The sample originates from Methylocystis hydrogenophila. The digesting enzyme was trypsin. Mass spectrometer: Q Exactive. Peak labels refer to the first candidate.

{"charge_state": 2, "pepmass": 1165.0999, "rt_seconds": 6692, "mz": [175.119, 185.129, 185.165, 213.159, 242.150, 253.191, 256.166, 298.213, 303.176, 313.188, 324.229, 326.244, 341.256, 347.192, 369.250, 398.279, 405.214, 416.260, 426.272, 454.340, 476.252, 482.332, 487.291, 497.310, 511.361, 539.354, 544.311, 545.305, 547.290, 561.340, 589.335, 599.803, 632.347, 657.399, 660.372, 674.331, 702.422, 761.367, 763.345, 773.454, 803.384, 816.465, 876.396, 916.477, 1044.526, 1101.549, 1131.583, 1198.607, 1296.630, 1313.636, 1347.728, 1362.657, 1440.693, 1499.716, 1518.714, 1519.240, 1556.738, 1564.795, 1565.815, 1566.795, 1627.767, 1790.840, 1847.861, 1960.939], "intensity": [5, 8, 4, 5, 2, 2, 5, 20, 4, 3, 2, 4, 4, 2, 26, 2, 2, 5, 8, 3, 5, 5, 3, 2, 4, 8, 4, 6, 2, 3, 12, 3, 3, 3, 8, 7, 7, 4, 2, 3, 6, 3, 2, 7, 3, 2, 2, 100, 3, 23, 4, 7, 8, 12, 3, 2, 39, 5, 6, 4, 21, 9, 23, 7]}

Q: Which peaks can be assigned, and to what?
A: 175.119 is y1 +R; 303.176 is y2 +Q; 416.260 is y3 +I; 545.305 is y4 +E; 803.384 is y6 +EE; 916.477 is y7 +L; 1044.526 is y8 +Q; 1101.549 is y9 +G; 1198.607 is y10 +P; 599.803 is y10++; 1313.636 is y11 +D; 1499.716 is y12 +W; 1556.738 is y13 +G; 1627.767 is y14 +A; 1790.840 is y15 +Y; 1847.861 is y16 +G; 1960.939 is y17 +L; 185.129 is b2 +AL; 298.213 is b3 +L; 369.250 is b4 +A; 482.332 is b5 +L; 539.354 is b6 +G; 702.422 is b7 +Y; 773.454 is b8 +A; 1131.583 is b11 +GWD; 341.256 is a4; 454.340 is a5; 511.361 is a6; 242.150 is int. QL; 405.214 is int. ALGY

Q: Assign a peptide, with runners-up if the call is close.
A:
* ALLALGYAGWDPGQLEEEIQR - 90%

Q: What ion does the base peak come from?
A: The signal at m/z 1198.607 corresponds to y10, namely the last 10 residues (PGQLEEEIQR), charge 1+.

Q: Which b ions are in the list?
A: b2, b3, b4, b5, b6, b7, b8 and b11.

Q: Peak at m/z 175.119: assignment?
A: The ion at m/z 175.119 is y1, corresponding to the last residue (R), charge 1+.

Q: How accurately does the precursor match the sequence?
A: The m/z calculates to 1165.0948, so the error is +4.4 ppm.